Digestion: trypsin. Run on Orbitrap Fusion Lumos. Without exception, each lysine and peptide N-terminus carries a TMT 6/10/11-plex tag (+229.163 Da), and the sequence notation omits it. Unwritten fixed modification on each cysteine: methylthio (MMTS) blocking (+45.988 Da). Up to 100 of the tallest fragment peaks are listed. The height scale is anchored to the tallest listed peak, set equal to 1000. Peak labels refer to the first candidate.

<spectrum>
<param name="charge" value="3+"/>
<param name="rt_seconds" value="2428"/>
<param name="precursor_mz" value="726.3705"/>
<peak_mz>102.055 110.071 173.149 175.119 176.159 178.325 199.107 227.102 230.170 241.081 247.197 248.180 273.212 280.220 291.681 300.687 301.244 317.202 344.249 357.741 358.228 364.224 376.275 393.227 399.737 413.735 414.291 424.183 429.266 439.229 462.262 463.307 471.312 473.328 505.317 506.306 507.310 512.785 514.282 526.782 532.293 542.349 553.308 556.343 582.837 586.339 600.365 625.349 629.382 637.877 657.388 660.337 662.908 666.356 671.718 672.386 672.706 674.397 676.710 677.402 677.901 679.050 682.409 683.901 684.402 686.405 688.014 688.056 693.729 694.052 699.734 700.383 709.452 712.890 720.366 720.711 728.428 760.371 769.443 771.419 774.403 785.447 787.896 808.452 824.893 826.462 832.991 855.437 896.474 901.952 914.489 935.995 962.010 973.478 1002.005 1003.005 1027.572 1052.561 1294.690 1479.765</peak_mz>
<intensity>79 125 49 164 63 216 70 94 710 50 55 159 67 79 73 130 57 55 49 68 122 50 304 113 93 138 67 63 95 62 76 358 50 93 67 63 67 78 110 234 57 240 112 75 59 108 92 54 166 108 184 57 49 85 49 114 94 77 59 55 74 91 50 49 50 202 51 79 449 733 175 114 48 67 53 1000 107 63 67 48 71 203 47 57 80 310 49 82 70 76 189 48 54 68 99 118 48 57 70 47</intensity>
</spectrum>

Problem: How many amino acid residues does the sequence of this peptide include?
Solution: Length: 18 residues.

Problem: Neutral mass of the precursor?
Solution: In daltons, 2176.090, from (m/z − 1.00728) × 3.

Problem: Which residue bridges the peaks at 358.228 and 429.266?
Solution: The separation is 71.038, consistent with alanine (A) at residue mass 71.037.

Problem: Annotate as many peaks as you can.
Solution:
  376.275 y1+
  463.307 y2+
  600.365 y3+
  300.687 y3++
  657.388 y4+
  728.428 y5+
  785.447 y6+
  393.227 y6++
  914.489 y7+
  1027.572 y8+
  358.228 b2+
  429.266 b3+
  542.349 b4+
  629.382 b5+
  291.681 y3-H2O++
  896.474 y7-H2O+
  682.409 b6-H2O+
  769.443 b7-H3PO4+
  826.462 b8-H3PO4+
  1052.561 b10-H3PO4+
  1294.690 b12-H3PO4+
  1479.765 b15-H3PO4+
  273.212 a1+
  720.366 p-H2O+++
  102.055 imm(E)
  110.071 imm(H)
  230.170 intact tag

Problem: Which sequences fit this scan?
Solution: {"AGAISAS[+79.9663]GPELEGAGHSK": 0.95}

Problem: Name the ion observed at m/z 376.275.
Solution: At m/z 376.275 the ion is y1+, which denotes the last residue (K), charge 1+.

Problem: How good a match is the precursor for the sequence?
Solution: Compared with the calculated m/z (726.3716), the error amounts to -1.6 ppm.